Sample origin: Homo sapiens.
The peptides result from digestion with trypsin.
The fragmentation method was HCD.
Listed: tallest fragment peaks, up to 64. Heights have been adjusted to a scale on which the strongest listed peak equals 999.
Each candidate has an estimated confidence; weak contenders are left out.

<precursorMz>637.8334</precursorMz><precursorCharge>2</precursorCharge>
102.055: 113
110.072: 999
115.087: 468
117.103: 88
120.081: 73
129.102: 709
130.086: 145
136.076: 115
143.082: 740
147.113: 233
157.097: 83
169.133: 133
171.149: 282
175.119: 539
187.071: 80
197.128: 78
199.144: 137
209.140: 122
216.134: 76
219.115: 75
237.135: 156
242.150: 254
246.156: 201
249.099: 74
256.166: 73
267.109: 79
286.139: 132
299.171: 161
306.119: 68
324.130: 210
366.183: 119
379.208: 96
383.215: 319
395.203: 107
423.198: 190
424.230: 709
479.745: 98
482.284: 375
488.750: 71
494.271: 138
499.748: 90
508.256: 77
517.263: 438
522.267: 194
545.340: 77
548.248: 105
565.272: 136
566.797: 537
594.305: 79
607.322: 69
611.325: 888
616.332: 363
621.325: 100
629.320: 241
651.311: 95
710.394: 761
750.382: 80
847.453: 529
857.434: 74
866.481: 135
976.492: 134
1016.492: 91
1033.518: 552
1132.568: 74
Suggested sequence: (+43.01)-VVGEHVEVHAR (99%)
Modified residues: carbamylation on the N-terminus | Formula: C54H87N19O17 | Mass error: -0.4 ppm | Intensity explained: 77% | From protein: Heat shock protein beta-6 (HSPB6, O14558) | Location: 92-102 | Taxon: Homo sapiens
Marked peaks: 102.055 is imm. E; 110.072 is imm. H; 115.087 is a1; 129.102 is internal VG-CO; 143.082 is b1; 157.097 is internal VG; 175.119 is y1; 187.071 is internal GE; 209.140 is internal HV-CO; 237.135 is internal HV; 242.150 is b2; 246.156 is y2; 249.099 is internal EH-H2O; 267.109 is internal EH; 286.139 is internal VGE; 299.171 is b3; 306.119 is internal GEH-H2O; 324.130 is internal GEH; 383.215 is y3; 423.198 is internal VGEH; 424.230 is y7++; 479.745 is y8-H2O++; 482.284 is y4; 488.750 is y8++; 508.256 is y9-H2O++; 517.263 is y9++; 565.272 is b5; 566.797 is y10++; 594.305 is y5-NH3; 611.325 is y5; 629.320 is prec-NH3++; 710.394 is y6; 847.453 is y7; 976.492 is y8; 1016.492 is y9-NH3; 1033.518 is y9